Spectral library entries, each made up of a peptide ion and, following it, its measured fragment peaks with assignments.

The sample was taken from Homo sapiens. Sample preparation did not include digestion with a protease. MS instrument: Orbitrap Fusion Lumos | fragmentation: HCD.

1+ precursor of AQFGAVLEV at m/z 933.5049
120.081(99) immonium F
124.818(66)
149.203(64)
178.213(115)
178.220(105)
178.375(73)
183.076(148)
183.112(77)
183.952(72)
185.165(91)
200.103(590) b_2
205.097(133)
213.160(81)
221.043(84)
226.119(134)
228.134(199) int. GAV
229.118(130) y_2-H2O
231.112(89)
239.175(90)
243.121(71)
243.132(331)
254.149(227)
265.349(91)
268.165(78)
276.134(1000) int. FGA
294.110(83)
299.171(237)
302.148(82)
316.129(83)
319.176(172) a_3
341.218(153) int. GAVL
347.171(313) b_3
347.206(381)
359.171(298)
364.197(78)
375.202(412) int. FGAV
387.166(746) b_4-NH3
389.216(117)
401.218(204)
404.193(219) b_4
409.716(89)
418.244(115)
430.208(195)
446.240(241)
447.235(215) a_5
453.379(81)
458.204(166) b_5-NH3
458.240(340)
460.293(116)
463.267(97)
470.262(109)
472.255(100)
475.230(510) b_5
486.233(436)
529.276(423)
546.304(192) a_6
553.081(86)
556.284(125) b_6-H2O
559.325(127)
574.299(308) b_6
576.150(83)
599.319(84)
671.901(86)
726.002(95)
Reliability: 98%